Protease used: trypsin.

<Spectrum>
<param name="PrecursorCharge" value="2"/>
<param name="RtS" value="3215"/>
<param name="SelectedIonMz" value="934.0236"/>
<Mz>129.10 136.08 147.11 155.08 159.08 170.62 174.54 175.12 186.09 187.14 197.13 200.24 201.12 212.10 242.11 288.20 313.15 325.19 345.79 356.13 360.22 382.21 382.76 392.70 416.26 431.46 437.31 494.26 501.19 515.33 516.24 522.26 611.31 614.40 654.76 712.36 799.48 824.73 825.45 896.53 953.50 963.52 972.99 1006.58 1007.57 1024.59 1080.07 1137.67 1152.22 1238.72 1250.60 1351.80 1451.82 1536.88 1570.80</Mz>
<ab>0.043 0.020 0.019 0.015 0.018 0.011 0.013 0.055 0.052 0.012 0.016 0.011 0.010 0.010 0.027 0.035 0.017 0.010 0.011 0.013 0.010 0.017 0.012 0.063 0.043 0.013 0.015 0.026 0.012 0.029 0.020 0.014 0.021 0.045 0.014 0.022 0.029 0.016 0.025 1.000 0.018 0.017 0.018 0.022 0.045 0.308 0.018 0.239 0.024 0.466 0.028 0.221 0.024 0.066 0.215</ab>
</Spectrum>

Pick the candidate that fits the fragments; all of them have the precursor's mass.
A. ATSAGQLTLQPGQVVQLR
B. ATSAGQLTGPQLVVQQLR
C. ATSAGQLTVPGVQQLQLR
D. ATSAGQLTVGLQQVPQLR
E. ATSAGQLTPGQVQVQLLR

It is A, ATSAGQLTLQPGQVVQLR. Matched b and y ions stand at 13 for A, 8 for B, 8 for C, 8 for D and 7 for E.

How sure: 0.99
Ions assigned: b2-H2O = 155.08 | internal SA = 159.08 | y1 = 175.12 | internal GQ = 186.09 | b3-H2O = 242.11 | y2 = 288.20 | b4-H2O = 313.15 | internal PGQV = 382.21 | y3 = 416.26 | y4 = 515.33 | b6 = 516.24 | b7-H2O = 611.31 | y5 = 614.40 | b8-H2O = 712.36 | y7 = 799.48 | b9-H2O = 825.45 | y8 = 896.53 | b10-H2O = 953.50 | y9-NH3 = 1007.57 | y9 = 1024.59 | y10 = 1137.67 | y11 = 1238.72 | y12 = 1351.80 | y14 = 1536.88